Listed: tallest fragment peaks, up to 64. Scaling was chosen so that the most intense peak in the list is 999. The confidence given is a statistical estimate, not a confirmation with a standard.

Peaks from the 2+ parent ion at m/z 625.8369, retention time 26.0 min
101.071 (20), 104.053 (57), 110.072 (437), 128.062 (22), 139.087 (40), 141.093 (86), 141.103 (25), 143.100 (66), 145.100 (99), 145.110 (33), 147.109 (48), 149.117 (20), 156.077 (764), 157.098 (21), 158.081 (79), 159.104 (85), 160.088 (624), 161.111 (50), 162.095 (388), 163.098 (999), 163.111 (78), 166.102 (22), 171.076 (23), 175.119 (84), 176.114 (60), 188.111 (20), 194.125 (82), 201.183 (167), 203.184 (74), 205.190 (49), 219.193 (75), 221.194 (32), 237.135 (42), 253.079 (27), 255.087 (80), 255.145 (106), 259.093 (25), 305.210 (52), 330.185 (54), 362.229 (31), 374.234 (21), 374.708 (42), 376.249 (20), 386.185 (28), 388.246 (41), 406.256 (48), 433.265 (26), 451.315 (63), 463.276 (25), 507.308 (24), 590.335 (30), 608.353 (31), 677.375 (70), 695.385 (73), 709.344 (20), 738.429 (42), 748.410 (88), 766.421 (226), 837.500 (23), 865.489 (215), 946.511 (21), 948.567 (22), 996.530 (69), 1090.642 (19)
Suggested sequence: (itraq8)-TTTSAVMVH - very high, 99%
PTMs: an iTRAQ 8-plex tag on the N-terminus
Calculated monoisotopic mass: 1249.6643 Da
Error: -4.1 ppm
Backbone bonds with an ion: 8 of 8
Protein: Liver carboxylesterase 1 (CES1, P23141)
Location: 276-284
Measured neutral mass: 1249.659 Da
Order not shown by the fragments: none
Peak assignments: 104.05 is M immonium | 110.07 is H immonium | 156.08 is y1 | 237.14 is y2-H2O | 255.15 is y2 | 305.21 is whole tag | 330.19 is VMV internal | 386.19 is y3 | 406.26 is b1 | 507.31 is b2 | 608.35 is b3 | 677.38 is b4-H2O | 695.39 is b4 | 738.43 is a5 | 748.41 is b5-H2O | 766.42 is b5 | 837.50 is a6 | 865.49 is b6 | 996.53 is b7

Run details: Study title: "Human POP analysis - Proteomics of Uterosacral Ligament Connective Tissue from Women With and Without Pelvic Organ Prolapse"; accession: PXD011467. Taxon: Homo sapiens. Experimental condition: material: uterosacral ligament connective tissue. For digestion, trypsin was used. Acquired on Q Exactive.